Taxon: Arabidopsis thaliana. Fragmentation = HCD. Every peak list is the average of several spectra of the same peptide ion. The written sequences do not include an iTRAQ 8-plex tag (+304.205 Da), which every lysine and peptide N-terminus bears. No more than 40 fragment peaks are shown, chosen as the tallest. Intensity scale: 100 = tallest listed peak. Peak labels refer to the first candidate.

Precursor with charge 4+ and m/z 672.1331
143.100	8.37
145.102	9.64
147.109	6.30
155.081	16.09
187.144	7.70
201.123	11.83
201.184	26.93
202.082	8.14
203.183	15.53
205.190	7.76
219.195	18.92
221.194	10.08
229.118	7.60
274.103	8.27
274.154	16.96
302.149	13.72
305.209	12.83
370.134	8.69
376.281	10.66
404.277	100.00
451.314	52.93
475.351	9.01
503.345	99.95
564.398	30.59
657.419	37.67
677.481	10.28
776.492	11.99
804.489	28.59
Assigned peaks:
mz,ion
451.314,y1
564.398,y2
677.481,y3
404.277,b1
503.345,b2
657.419,b4
804.489,b5
376.281,a1
475.351,a2
776.492,a5
155.081,int PG
201.123,int DL-CO
202.082,int SN
229.118,int DL
274.103,int SAD
302.149,int PGF
305.209,cleaved tag
Likeliest peptide: VVPGFLGGSADLASSNMTLLK
Confidence: fairly confident, 90%
Lower-ranked matches: none
Mods: only the fixed ones; Calculated monoisotopic mass: 2684.5032 Da; Intensity explained: 77%; Bond coverage: 7 of 20; From protein: Transketolase-1, chloroplastic (TKL-1, Q8RWV0); Protein's organism: Arabidopsis thaliana; Order not shown by the fragments: P3-G4, L6-T18